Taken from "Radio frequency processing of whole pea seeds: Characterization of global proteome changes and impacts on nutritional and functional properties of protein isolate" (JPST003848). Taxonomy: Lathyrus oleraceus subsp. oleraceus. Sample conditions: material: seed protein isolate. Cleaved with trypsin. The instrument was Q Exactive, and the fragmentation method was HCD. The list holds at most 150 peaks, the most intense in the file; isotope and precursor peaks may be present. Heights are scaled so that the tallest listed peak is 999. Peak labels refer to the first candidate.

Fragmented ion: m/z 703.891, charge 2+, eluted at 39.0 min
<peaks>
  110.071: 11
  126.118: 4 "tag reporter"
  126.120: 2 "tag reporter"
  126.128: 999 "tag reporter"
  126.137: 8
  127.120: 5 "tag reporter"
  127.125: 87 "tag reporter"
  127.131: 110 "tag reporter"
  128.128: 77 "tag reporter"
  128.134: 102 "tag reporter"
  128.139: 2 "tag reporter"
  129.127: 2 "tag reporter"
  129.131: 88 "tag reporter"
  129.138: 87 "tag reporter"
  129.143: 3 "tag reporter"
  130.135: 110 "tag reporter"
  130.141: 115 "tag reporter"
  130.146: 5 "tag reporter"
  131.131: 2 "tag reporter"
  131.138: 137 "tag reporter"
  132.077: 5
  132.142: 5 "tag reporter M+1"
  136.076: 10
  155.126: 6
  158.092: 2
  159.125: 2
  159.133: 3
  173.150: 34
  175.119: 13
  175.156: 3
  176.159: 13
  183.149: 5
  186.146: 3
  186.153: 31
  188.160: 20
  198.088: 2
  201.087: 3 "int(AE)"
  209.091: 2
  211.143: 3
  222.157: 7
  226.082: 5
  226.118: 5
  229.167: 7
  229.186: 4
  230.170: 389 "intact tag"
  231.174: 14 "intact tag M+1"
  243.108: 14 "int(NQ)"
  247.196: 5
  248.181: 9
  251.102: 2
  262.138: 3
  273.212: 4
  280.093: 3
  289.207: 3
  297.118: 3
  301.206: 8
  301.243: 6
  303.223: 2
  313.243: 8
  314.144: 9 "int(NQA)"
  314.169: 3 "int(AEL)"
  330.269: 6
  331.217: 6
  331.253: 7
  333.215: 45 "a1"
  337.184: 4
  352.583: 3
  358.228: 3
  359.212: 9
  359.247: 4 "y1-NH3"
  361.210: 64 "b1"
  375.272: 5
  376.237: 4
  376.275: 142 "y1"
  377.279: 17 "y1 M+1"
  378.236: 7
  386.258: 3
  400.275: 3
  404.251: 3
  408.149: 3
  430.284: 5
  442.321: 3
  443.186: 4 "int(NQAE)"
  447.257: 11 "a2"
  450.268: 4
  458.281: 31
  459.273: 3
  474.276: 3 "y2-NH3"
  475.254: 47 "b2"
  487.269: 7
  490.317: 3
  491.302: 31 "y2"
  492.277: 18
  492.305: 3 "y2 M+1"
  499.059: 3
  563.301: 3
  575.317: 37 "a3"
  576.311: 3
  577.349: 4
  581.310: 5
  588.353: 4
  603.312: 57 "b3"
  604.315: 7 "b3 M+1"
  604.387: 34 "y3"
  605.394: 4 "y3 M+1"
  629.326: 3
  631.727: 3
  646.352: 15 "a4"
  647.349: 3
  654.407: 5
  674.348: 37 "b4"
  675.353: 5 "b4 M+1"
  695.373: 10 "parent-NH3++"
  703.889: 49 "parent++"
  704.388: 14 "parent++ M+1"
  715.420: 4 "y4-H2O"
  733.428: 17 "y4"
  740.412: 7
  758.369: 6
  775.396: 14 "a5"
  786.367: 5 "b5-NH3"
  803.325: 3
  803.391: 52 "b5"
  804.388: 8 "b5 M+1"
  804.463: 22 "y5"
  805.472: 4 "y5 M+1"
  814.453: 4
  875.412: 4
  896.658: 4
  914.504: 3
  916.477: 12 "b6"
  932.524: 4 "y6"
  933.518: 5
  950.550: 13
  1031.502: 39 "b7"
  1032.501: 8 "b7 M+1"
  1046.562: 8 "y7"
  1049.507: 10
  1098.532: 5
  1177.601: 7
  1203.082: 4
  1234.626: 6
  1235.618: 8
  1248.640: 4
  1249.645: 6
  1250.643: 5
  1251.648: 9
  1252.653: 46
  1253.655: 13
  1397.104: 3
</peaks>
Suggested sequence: (tmt)-MNQAELDK(tmt)
Conf.: 99%
Other candidates: n/a
Modified residues: a TMT 6/10/11-plex tag on the N-terminus and a TMT 6/10/11-plex tag on K8; Formula: C54[13C]8H105N13[15N]2O19S; Intensity explained: 84%; Bonds covered: 7 of 7; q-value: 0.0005; From protein: Uncharacterized protein (KIW84_032351, A0A9D4XUM7); Organism: Pisum sativum; Order taken from the database: none